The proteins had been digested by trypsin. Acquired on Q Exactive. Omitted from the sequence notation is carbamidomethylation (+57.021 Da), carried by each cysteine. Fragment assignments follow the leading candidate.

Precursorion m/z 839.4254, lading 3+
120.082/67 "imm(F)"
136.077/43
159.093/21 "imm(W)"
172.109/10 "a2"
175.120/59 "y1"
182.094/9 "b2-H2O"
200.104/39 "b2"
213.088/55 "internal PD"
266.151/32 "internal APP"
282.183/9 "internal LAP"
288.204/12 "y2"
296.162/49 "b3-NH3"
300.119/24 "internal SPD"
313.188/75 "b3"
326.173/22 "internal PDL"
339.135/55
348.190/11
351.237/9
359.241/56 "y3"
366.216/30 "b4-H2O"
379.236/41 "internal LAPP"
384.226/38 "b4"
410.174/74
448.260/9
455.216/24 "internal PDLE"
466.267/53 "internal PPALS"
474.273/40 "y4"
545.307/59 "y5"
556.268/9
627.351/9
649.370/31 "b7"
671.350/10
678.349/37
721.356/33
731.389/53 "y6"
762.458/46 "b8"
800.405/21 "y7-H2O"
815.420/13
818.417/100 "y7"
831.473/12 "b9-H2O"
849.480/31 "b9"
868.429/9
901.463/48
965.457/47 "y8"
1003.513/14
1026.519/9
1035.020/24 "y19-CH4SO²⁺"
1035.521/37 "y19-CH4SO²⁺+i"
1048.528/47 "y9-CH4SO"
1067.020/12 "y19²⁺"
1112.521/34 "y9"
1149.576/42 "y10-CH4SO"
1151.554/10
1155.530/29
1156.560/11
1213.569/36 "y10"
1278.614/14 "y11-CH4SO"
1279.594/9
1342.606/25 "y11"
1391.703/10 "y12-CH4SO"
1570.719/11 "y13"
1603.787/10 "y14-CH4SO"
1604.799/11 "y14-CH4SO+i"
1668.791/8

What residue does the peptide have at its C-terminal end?
Arginine, written R.

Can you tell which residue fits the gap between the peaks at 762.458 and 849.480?
The interval measures 87.022 and matches serine (S), residue mass 87.032.

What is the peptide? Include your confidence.
- QALAPPALSPDLETFM[+15.9949]SWADAIR [confident]

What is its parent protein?
Pyruvate, phosphate dikinase 1, chloroplastic (PPDK, O23404), residues 600 to 622 (not unique: other genes encoding it, 3).

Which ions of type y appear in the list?
y1, y2, y3, y4, y5, y6, y7, y8, y9, y10, y11, y13 and y19.

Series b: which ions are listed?
b2, b3, b4, b7, b8 and b9.

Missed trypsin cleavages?
None.